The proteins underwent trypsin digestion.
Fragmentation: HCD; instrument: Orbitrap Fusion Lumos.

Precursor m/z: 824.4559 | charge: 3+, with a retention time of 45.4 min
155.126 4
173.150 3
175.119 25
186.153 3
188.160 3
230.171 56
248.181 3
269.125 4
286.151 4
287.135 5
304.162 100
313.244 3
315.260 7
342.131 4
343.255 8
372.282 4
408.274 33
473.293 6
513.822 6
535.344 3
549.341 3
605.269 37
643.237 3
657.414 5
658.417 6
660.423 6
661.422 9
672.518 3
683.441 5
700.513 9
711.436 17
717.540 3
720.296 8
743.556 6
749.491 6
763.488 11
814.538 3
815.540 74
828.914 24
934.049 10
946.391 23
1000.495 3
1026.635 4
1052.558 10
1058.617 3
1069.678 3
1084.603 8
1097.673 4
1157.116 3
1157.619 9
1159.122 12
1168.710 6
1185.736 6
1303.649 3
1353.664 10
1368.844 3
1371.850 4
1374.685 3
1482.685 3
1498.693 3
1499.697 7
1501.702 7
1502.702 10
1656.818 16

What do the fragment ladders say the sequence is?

From precursor m/z 824.4559 and charge 3+, the neutral mass comes to 2470.346 Da.

The y series goes from the C-terminus, and its starting value is water plus a proton (19.018):
y1 175.119: +156.101 = R
y2 304.162: +129.043 = E
y4 605.269: +301.107 = perhaps D + W (order unknown)
y5 720.296: +115.027 = D
y7 946.391: +226.095 = perhaps E + P (order unknown)
y8 1303.649: +357.258 = K(+229.16)
y9 1374.685: +71.036 = A
y? 1656.818: +282.133 = a gap, not read here
MH+ minus the last y ion: 814.54 = a gap, not read here

The b series goes from the N-terminus, and its starting value is a proton (1.007):
b1 343.255: +342.248 = L/I with the terminal +229.16
b2 700.513: +357.258 = K(+229.16)
b3 815.540: +115.027 = D
b5 1026.635: +211.095 = perhaps N + P (order unknown)
b6 1097.673: +71.038 = A
b7 1168.710: +71.037 = A

That gives [TMT6plex]-LK[TMT6plex]D[gap 211.095]AAK[TMT6plex][gap 226.095]D[gap 301.107]ER; these steps do not settle the rest. L = Leu or Ile.

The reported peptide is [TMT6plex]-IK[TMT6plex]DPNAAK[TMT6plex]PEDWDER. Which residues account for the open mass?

211.095 Da is PN, whose residues add up to 211.096.
226.095 Da is PE, whose residues add up to 226.095.
301.107 Da is WD, whose residues add up to 301.106.
The whole peptide comes to 2470.342 Da, against 2470.346 measured.

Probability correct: 99%
Annotated peaks: 304.162 (y2), 815.540 (b3), 230.171 (whole tag), 605.269 (y4), 408.274 (b3++), 175.119 (y1), 828.914 (y12++), 946.391 (y7), 711.436 (internal PNAAK[TMT6plex]), 1656.818 (y12), 763.488 (b8++), 934.049 (b11++), 700.513 (b2), 1084.603 (b13++), 343.255 (b1), 720.296 (y5), 315.260 (a1), 1168.710 (b7), 473.293 (internal K[TMT6plex]D), 513.822 (b5++), 287.135 (y2-NH3), 1097.673 (b6), 1026.635 (b5), 286.151 (y2-H2O), 342.131 (internal PED), 1374.685 (y9), 643.237 (internal PEDWD), 1303.649 (y8), 672.518 (a2), 549.341 (b6++), 1069.678 (a6)